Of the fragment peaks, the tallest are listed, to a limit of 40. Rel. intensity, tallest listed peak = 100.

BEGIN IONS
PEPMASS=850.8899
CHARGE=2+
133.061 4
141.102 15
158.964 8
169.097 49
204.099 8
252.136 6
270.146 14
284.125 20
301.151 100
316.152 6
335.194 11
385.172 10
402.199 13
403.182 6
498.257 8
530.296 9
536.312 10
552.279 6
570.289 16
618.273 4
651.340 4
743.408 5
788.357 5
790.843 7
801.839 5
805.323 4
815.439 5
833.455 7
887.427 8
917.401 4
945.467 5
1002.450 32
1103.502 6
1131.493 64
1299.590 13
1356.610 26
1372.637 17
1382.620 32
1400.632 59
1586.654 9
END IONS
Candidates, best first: {"VDSDRTNVDEPATPAN": 0.99}
Modified residues: none
Molecular formula: C68H109N21O30
Bonds covered: 8 of 15
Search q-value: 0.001
Organism: Candidatus Nitrosocaldus
Peptide ends: one end was not made by the enzyme
Order not shown by the fragments: V1-N7, P11-A12
Annotated peaks:
y3: 301.15
b10: 1131.49
b13: 1400.63
internal PA: 169.10
b13-H2O: 1382.62
b9: 1002.45
b3-H2O: 284.13
a13: 1372.64
y6: 570.29
internal PA-CO: 141.10
internal PAT: 270.15
b12: 1299.59
y4: 402.20
y4-NH3: 385.17
b8: 887.43
y2: 204.10
y6-H2O: 552.28
a10: 1103.50
internal PAT-H2O: 252.14
b7: 788.36
y1: 133.06

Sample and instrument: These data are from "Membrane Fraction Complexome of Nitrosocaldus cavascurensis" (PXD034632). The biological material was derived from Candidatus Nitrosocaldus cavascurensis. Sample details: material: cell membrane fraction; medium: freshwater medium with 1 mM ammonium chloride and 1 mM pyruvate; setting: bioreactor batch culture at 68 °C, pH 7.0; extract: n-dodecyl-beta-D-maltoside solubilized membrane proteins, blue-native PAGE gel bands. The digesting enzyme was trypsin. The data come from Q Exactive HF. These are deconvoluted peaks, so an ion of higher charge, the precursor included, can appear at its 1+ m/z.